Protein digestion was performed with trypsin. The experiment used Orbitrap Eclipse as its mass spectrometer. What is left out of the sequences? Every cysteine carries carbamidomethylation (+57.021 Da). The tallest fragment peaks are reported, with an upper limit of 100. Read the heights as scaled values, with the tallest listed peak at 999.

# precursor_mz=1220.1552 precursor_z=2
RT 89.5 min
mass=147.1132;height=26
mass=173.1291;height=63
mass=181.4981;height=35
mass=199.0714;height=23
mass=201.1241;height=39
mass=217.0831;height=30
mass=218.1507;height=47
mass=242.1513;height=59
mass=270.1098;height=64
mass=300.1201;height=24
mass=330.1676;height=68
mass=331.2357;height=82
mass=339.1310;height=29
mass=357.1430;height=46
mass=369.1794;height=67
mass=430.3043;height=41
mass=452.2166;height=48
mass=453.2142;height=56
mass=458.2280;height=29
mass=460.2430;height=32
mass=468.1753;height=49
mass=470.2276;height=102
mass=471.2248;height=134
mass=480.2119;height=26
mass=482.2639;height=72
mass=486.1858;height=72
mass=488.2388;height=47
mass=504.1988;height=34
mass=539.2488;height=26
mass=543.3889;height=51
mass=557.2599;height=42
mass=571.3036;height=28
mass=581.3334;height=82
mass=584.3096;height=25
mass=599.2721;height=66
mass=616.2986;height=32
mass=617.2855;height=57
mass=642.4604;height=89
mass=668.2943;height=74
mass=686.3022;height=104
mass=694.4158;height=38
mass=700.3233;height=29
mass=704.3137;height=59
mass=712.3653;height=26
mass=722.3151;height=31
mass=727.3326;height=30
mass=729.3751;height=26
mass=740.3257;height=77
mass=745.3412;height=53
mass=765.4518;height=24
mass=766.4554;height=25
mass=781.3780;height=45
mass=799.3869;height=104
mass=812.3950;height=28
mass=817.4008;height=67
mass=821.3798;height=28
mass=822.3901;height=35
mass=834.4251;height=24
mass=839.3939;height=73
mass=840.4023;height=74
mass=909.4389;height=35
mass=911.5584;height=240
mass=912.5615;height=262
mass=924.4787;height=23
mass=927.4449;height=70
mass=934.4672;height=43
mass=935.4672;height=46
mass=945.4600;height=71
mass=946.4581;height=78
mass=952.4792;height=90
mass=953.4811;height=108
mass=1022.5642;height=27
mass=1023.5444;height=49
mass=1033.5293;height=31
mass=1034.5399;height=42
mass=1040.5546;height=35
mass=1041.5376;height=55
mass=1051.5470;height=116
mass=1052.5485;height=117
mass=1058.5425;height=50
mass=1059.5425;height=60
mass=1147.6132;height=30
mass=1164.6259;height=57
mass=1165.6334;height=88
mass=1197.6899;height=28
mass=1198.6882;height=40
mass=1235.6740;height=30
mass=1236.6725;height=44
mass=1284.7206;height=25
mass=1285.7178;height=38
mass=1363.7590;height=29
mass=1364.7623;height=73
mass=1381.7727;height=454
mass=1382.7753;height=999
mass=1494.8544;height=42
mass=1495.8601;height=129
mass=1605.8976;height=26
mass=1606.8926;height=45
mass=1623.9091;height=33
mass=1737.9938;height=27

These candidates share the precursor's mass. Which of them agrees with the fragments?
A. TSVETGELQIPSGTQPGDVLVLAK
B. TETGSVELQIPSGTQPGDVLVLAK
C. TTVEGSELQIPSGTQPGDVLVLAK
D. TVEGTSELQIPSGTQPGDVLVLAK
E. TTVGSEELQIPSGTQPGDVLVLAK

Final answer: D, TVEGTSELQIPSGTQPGDVLVLAK. Matched b and y ions by option: 15 for A, 15 for B, 16 for C, 18 for D and 15 for E.

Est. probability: 99%
Peak assignments: 147.1132 y1+, 218.1507 y2+, 331.2357 y3+, 430.3043 y4+, 543.3889 y5+, 642.4604 y6+, 911.5584 y9+, 1197.6899 y12+, 1284.7206 y13+, 1381.7727 y14+, 1494.8544 y15+, 201.1241 b2+, 330.1676 b3+, 488.2388 b5+, 704.3137 b7+, 817.4008 b8+, 945.4600 b9+, 1058.5425 b10+, 1363.7590 y14-H2O+, 1605.8976 y16-NH3+, 369.1794 b4-H2O+, 470.2276 b5-H2O+, 557.2599 b6-H2O+, 686.3022 b7-H2O+, 799.3869 b8-H2O+, 927.4449 b9-H2O+, 173.1291 a2+, 460.2430 a5+, 270.1098 internal PGD, 458.2280 internal SELQ, 471.2248 internal PSGTQ, 482.2639 internal PGDVL, 581.3334 internal PGDVLV, 912.5615 y9+ isotope, 946.4581 b9+ isotope, 1059.5425 b10+ isotope, 1198.6882 y12+ isotope, 1285.7178 y13+ isotope, 1606.8926 y16-NH3+ isotope